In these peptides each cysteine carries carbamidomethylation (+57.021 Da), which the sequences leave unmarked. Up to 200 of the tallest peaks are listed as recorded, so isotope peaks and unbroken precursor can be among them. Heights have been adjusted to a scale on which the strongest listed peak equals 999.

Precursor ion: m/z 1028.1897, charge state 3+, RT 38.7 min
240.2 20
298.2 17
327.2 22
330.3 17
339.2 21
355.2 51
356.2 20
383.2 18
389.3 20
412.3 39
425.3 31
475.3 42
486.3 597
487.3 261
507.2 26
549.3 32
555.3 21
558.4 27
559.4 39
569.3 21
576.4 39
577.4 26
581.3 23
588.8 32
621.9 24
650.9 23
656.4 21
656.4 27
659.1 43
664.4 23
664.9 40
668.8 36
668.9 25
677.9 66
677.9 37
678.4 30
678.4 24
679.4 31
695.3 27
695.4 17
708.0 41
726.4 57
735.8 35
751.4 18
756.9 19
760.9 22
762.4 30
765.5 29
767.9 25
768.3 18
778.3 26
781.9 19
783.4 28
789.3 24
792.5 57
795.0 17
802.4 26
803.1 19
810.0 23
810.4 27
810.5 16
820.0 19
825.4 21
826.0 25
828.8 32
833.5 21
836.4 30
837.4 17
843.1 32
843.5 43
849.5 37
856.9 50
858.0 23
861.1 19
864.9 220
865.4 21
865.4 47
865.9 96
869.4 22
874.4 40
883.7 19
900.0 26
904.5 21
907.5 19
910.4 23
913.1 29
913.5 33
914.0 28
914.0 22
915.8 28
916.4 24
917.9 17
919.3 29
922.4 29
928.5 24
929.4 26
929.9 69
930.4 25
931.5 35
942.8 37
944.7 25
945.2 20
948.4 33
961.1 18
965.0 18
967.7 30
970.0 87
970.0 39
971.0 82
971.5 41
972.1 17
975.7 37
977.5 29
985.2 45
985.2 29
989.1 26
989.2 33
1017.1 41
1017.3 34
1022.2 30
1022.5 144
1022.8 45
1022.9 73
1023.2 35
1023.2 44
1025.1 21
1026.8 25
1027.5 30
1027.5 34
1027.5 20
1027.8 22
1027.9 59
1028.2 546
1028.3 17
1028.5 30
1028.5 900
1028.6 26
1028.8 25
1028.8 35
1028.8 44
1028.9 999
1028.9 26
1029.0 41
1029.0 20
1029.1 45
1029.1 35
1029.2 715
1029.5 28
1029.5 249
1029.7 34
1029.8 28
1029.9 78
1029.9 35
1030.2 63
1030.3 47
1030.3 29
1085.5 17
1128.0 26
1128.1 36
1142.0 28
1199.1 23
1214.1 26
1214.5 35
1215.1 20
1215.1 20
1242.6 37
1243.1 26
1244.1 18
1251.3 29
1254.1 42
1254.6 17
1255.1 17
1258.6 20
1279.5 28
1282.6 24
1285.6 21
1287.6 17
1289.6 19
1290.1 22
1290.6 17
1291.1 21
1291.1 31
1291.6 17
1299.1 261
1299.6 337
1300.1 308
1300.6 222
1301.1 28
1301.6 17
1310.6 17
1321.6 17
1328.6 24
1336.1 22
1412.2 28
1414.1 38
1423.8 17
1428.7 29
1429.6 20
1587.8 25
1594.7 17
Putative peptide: LLTTFPRPVTVEPMDQLDDEEGLPEKL
How sure: 0.99
Next best: n/a
Mods: none; Molecular formula: C137H220N32O46S; Intensity explained: 16%; Bonds covered: 6 of 26; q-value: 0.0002; From protein: Non-POU domain-containing octamer-binding protein (NONO, Q15233); Protein positions: 214-240; Residues the ladder does not order: L1-F5, P6-E12, M14-E21, G22-L23, E25-L27
Matched peaks: y3 at 389.3 | y4 at 486.3 | y6 at 656.4 | y15^2+ at 864.9 | b5 at 576.4 | b12^2+ at 677.9 | b13^2+ at 726.4 | b23^2+ at 1299.6 | b17^2+ or y17-18^2+ at 970.0 | prec-18^3+ at 1022.5 | y4 13C at 487.3

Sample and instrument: Species: Homo sapiens. Recorded for this sample: material: neural retina; clinical group: healthy (no visual impairment). Proteins were digested with chymotrypsin. Note that the instrument was timsTOF Pro 2. Fragment tolerance: 0.5 m/z.